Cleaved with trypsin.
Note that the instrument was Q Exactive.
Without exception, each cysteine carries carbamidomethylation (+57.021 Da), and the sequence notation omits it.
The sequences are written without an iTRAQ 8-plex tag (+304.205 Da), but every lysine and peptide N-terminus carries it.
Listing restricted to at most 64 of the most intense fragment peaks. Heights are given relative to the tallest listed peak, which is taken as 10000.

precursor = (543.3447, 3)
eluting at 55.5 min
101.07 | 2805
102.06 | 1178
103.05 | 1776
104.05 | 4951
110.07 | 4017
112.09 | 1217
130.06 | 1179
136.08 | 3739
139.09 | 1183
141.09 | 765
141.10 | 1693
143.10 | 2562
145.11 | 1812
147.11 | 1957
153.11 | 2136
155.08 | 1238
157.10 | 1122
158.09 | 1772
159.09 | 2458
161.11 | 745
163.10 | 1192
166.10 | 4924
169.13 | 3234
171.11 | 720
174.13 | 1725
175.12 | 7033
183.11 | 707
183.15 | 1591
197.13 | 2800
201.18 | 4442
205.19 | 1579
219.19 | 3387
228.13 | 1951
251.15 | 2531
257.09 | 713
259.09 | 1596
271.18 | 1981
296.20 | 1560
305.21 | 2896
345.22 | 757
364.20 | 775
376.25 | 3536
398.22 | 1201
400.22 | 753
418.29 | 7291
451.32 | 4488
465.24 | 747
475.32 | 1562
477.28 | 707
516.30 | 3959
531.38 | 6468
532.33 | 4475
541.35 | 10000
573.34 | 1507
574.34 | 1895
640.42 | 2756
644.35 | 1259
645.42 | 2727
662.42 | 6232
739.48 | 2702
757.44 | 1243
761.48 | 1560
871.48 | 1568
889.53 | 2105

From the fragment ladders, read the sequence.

Precursor m/z 543.3447 at 3+ works out to 1627.012 Da neutral mass.

y series, read from the C-terminus, starting from water plus a proton (19.018):
y1 175.12: +156.10 = R
y3 345.22: +170.10 = possibly A + V, or G + L/I
y5 541.35: +196.13 = possibly P + V
y6 640.42: +99.07 = V
y7 739.48: +99.06 = V
Whole peptide (MH+) minus the last y ion: 888.54 = a stretch of undetermined residues

Beginning at a proton (1.007), read the b ions from the N-terminus:
b1 418.29: +417.28 = L/I with the terminal +304.21
b2 531.38: +113.09 = L/I
b3 662.42: +131.04 = M
b4 761.48: +99.06 = V
b5 889.53: +128.05 = Q

Partial sequence: LLMVQVV(196.13 Da)(170.10 Da)R. Each L may be isoleucine.

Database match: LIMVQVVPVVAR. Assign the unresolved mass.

PV accounts for the 196.13 gap (calc. 196.121).
VA accounts for the 170.10 gap (calc. 170.106).
Whole peptide: calculated 1627.016 Da, measured 1627.012.

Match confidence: 0.99
Marked peaks: {"imm(Q)": 101.07, "imm(M)": 104.05, "imm(R-NH3)": 112.09, "y1-NH3": 158.09, "y1": 175.12, "y5 2+": 271.18, "internal VVP": 296.20, "y3": 345.22, "b1": 418.29, "b2": 531.38, "y5": 541.35, "y6": 640.42, "b3": 662.42, "y7": 739.48, "b4": 761.48, "b5": 889.53}